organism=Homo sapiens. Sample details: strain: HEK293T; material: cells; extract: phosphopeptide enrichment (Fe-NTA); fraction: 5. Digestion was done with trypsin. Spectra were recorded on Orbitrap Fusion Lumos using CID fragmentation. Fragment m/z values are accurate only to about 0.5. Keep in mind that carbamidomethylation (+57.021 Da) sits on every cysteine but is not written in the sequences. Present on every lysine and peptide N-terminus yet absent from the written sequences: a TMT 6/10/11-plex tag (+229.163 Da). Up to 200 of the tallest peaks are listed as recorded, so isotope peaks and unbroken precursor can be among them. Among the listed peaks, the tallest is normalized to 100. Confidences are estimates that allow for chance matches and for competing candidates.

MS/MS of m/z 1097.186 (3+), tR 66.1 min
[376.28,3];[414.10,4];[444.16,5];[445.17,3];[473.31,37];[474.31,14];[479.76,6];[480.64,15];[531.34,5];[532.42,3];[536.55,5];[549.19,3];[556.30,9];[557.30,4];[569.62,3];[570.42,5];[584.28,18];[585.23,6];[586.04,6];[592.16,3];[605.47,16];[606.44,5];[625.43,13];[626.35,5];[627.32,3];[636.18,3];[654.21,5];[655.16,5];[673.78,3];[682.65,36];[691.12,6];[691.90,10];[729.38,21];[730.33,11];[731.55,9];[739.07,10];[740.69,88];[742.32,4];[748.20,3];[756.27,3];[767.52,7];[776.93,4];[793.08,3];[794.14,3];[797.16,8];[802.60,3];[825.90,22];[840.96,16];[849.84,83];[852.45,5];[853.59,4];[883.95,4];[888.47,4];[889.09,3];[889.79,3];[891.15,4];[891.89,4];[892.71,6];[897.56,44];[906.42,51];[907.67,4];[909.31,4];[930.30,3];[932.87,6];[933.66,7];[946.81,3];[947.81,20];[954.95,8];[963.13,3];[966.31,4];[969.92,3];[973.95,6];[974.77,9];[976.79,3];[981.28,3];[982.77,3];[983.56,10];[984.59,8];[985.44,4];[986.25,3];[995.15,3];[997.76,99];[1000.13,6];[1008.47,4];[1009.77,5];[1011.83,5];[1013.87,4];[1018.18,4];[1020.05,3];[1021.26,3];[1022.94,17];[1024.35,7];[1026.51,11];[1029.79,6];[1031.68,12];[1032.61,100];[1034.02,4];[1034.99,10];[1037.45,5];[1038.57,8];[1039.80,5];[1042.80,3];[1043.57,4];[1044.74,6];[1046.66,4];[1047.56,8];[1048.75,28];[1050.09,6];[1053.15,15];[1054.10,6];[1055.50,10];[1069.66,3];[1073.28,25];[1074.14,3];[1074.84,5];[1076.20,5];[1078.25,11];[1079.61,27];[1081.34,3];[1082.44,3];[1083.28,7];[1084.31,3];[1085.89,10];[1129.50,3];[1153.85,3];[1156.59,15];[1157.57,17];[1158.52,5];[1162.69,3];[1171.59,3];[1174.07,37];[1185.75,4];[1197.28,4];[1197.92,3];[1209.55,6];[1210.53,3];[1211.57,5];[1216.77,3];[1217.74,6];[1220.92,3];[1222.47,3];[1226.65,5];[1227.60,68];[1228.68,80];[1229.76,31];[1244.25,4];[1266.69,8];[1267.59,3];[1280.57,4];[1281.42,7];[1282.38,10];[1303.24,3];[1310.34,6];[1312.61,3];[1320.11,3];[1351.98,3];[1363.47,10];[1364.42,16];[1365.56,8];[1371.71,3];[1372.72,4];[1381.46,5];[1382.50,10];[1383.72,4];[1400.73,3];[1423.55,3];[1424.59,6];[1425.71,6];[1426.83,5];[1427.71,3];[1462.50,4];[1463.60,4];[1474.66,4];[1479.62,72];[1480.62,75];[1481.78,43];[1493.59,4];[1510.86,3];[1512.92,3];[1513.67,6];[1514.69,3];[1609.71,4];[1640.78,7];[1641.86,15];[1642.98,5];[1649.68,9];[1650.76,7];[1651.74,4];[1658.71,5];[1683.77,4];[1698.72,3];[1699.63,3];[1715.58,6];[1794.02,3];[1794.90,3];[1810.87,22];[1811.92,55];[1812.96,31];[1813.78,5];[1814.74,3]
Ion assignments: 376.28 [y1]; 473.31 [y2]; 1382.50 [y9]; 691.90 [y9 2+]; 1479.62 [y10]; 1649.68 [y12]; 983.56 [y15 2+]; 1480.62 [y26 2+]; 531.34 [b3]; 729.38 [b5]; 897.56 [b7]; 1055.50 [b9]; 1156.59 [b10]; 1227.60 [b11]; 1640.78 [b15]; 849.84 [b16 2+]; 1810.87 [b17]; 906.42 [b17 2+]; 1048.75 [b20 2+]; 556.30 [y3-H3PO4]; 852.45 [y5-H3PO4]; 1364.42 [y9-H2O]; 1022.94 [y16-H2O 2+]; 1038.57 [b9-NH3]; 474.31 [y2 isotope]; 730.33 [b5 isotope]; 1650.76 [y12 isotope]
Candidate: TLSPTPASATAPTSQGIPTSDEES[Phospho]T[Phospho]PK, probability 0.85; TLSPTPASATAPTSQGIPTS[Phospho]DEEST[Phospho]PK, probability 0.10
Mods: phosphorylation on S24 and phosphorylation on T25
Chemical formula: C128[13C]8H225N31[15N]2O56P2
Theoretical neutral mass: 3288.5457 Da
Share of listed intensity explained: 30%
Bonds covered: 15 of 26
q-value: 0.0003
Source protein: Inner centromere protein (INCENP, Q9NQS7)
Residues: 195-221
Measured neutral mass: 3288.536 Da